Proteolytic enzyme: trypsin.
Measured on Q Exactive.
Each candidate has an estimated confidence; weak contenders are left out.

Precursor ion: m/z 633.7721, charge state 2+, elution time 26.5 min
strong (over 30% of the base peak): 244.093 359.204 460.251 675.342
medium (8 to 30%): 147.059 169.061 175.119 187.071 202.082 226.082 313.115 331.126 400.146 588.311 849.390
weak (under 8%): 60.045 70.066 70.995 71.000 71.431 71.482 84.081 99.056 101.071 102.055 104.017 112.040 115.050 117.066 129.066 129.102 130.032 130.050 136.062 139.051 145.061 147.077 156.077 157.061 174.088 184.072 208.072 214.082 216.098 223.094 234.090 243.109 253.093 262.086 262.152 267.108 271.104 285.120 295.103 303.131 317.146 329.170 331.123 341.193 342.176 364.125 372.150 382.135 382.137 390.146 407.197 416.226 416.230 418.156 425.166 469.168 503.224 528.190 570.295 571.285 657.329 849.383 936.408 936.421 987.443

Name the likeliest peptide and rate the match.
(ac)-SGGSSC(pam)SQTPSR, probability 0.99

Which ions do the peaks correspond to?
60.045 immonium S | 70.066 immonium P | 101.071 immonium Q | 102.055 a1 | 115.050 internal GG | 117.066 internal GS-CO | 130.050 b1 | 145.061 internal GS | 169.061 b2-H2O | 175.119 y1 | 184.072 internal GGS-H2O | 187.071 b2 | 202.082 internal GGS | 216.098 a3 | 226.082 b3-H2O | 234.090 internal SC(pam)-CO | 244.093 b3 | 262.086 internal SC(pam) | 262.152 y2 | 303.131 a4 | 313.115 b4-H2O | 317.146 internal SQT | 329.170 y6-H2O 2+ | 331.123 b4 | 341.193 y3-H2O | 342.176 y3-NH3 | 359.204 y3 | 390.146 internal C(pam)SQ | 400.146 b5-H2O | 418.156 b5 | 460.251 y4 | 503.224 y9-H2O 2+ | 570.295 y5-H2O | 571.285 y5-NH3 | 588.311 y5 | 657.329 y6-H2O | 675.342 y6 | 849.390 y7 | 936.421 y8

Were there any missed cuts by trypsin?
No.

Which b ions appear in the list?
b1, b2, b3, b4 and b5.

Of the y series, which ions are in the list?
y1, y2, y3, y4, y5, y6, y7 and y8.

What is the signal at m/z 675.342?
At m/z 675.342: y6, corresponding to the last 6 residues (SQTPSR), charge 1+.